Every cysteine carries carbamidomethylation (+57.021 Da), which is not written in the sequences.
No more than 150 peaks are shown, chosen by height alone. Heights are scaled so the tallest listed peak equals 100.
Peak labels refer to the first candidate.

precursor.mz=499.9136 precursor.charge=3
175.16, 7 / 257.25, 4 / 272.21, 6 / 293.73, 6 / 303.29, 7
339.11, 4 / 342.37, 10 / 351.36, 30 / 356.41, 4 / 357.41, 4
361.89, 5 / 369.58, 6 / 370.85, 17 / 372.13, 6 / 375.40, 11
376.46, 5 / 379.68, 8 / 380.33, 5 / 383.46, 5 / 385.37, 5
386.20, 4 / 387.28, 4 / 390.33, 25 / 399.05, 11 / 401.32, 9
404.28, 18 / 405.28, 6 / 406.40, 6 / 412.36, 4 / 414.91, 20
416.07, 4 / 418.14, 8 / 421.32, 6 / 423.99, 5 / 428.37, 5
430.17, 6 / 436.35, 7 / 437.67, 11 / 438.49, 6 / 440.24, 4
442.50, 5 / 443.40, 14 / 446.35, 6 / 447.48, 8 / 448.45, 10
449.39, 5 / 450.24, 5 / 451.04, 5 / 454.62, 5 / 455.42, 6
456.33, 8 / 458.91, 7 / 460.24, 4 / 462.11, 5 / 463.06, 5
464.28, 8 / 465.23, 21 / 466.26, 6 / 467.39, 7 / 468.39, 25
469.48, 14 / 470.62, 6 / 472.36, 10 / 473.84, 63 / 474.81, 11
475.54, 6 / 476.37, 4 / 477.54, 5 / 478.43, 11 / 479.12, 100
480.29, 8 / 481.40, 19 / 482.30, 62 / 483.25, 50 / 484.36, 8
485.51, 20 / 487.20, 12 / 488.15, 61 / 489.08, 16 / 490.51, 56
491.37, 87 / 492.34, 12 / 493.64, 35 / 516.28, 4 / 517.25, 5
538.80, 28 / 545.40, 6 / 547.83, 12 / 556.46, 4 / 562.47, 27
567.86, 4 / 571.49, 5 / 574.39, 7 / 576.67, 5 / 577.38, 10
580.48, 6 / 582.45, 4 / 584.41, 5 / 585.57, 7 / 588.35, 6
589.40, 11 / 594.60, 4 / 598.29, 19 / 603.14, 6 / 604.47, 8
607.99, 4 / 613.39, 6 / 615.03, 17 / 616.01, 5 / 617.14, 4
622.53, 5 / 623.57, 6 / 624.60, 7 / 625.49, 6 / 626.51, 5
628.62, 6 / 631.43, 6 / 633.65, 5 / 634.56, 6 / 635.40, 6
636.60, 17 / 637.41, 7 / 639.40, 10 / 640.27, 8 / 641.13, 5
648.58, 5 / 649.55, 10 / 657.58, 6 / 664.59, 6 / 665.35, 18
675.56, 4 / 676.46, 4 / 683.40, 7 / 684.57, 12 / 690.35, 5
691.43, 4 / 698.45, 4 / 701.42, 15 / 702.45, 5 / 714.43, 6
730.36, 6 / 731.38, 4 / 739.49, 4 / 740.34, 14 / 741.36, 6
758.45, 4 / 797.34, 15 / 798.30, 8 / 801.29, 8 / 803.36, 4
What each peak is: 175.16 is y1 | 351.36 is y7²⁺ | 370.85 is b7²⁺ or y8-H2O²⁺ | 379.68 is y8²⁺ | 404.28 is y4 | 405.28 is y4+i | 482.30 is b10-H2O²⁺ or a5 | 491.37 is b10²⁺ | 547.83 is b11²⁺ | 598.29 is b12²⁺ | 604.47 is y6 | 639.40 is b6 | 701.42 is y7 | 702.45 is y7+i | 740.34 is b7 | 741.36 is b7+i | 758.45 is y8 | 797.34 is b8 | 798.30 is b8+i
Ranked matches:
- HISGDETGPSLTAGR [near certain]
Mods: none
Elemental formula: C61H100N20O24
Calculated mass: 1496.7219 Da
Error: -2.0 ppm
Backbone bonds with an ion: 8 of 14
Measured neutral mass: 1496.719 Da

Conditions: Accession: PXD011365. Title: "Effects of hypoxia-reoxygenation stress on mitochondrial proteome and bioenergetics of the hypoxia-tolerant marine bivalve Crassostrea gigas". Sample source (organism): Magallana gigas. The proteins had been digested by trypsin. Fragment m/z values are accurate only to about 0.5.